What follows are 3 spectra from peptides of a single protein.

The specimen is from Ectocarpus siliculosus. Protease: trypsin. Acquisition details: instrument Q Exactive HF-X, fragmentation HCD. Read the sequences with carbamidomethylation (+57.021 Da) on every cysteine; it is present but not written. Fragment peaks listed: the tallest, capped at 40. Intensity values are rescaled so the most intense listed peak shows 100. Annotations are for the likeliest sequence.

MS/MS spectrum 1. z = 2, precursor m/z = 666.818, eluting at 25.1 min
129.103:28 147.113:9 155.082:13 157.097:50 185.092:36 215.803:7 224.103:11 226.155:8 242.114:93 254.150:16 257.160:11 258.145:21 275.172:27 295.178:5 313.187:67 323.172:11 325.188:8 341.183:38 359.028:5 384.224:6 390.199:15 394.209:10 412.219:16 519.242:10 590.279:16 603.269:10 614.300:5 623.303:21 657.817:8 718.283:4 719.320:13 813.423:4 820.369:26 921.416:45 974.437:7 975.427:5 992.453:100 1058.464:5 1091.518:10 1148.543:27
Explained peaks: 129.103 [y1-18] | 147.113 [y1] | 155.082 [internal PG] | 157.097 [a2] | 185.092 [b2] | 224.103 [b3-18] | 242.114 [b3] | 254.150 [internal PGV] | 257.160 [y2-18] | 258.145 [y2-17] | 275.172 [y2] | 313.187 [a4] | 323.172 [b4-18] | 325.188 [internal PGVA] | 341.183 [b4] | 384.224 [a5] | 390.199 [y3] | 394.209 [b5-18] | 412.219 [b5] | 519.242 [y4] | 590.279 [y5] | 614.300 [y12-18^2] | 623.303 [y12^2] | 657.817 [p-18^2] | 719.320 [y6] | 820.369 [y7] | 921.416 [y8] | 974.437 [y9-18] | 975.427 [y9-17] | 992.453 [y9] | 1058.464 [b11] | 1091.518 [y10] | 1148.543 [y11]
Interpretation: SPGVATTEAEDQK (almost certain, 99%)

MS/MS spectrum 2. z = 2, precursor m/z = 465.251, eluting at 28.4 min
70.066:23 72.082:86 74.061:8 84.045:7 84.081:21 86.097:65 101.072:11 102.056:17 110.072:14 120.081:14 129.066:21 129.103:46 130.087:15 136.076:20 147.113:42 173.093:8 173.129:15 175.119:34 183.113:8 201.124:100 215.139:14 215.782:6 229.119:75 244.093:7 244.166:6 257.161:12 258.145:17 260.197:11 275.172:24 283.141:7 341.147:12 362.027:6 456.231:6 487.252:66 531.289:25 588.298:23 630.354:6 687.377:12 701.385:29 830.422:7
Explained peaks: 70.066 [imm. P] | 72.082 [imm. V] | 74.061 [imm. T] | 84.045 [imm. E-18] | 84.081 [imm. K-17] | 86.097 [imm. L/I] | 101.072 [imm. Q] | 102.056 [imm. E] | 129.103 [y1-18] | 130.087 [y1-17] | 147.113 [y1] | 201.124 [a2] | 215.139 [internal IT] | 229.119 [b2] | 244.093 [internal DQ] | 257.161 [y2-18] | 258.145 [y2-17] | 275.172 [y2] | 341.147 [internal PDQ] | 487.252 [y4] | 588.298 [y5] | 701.385 [y6] | 830.422 [y7]
Interpretation: VEITPDQK (almost certain, 99%)

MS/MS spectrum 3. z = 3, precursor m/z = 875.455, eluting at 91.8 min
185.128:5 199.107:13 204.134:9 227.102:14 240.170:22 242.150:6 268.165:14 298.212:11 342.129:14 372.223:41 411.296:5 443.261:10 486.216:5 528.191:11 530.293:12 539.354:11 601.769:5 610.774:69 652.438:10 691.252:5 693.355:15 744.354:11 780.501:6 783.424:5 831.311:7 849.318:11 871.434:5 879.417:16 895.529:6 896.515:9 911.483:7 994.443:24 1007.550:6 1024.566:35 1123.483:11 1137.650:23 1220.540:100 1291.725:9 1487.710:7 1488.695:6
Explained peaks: 185.128 [b2] | 199.107 [internal PE-28] | 204.134 [y2] | 227.102 [internal PE] | 242.150 [internal LQ] | 268.165 [internal LPG] | 298.212 [b3] | 342.129 [internal PED] | 372.223 [y4] | 411.296 [b4] | 443.261 [y5] | 486.216 [internal LQDE] | 528.191 [internal PEDGE] | 530.293 [y6] | 539.354 [b5] | 601.769 [y12-18^2] | 610.774 [y12^2] | 652.438 [b6] | 691.252 [internal PEDGEY] | 693.355 [y7] | 744.354 [y15^2] | 780.501 [b7] | 879.417 [y9] | 895.529 [b8] | 994.443 [y10] | 1024.566 [b9] | 1123.483 [y11] | 1137.650 [b10] | 1220.540 [y12] | 1291.725 [b12] | 1487.710 [y15]
Interpretation: LALLQLQDELPGIPEDGEYSAPAGK (almost certain, 99%)

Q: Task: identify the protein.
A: Similar to Uncharacterized protein conserved in bacteria with a cystatin-like fold (Esi_0027_0131, D7FUF8).

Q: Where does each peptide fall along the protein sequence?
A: LALLQLQDELPGIPEDGEYSAPAGK (93-117), SPGVATTEAEDQK (118-130), VEITPDQK (282-289).

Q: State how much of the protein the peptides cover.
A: The covered part amounts to 46 of 585 residues (8%).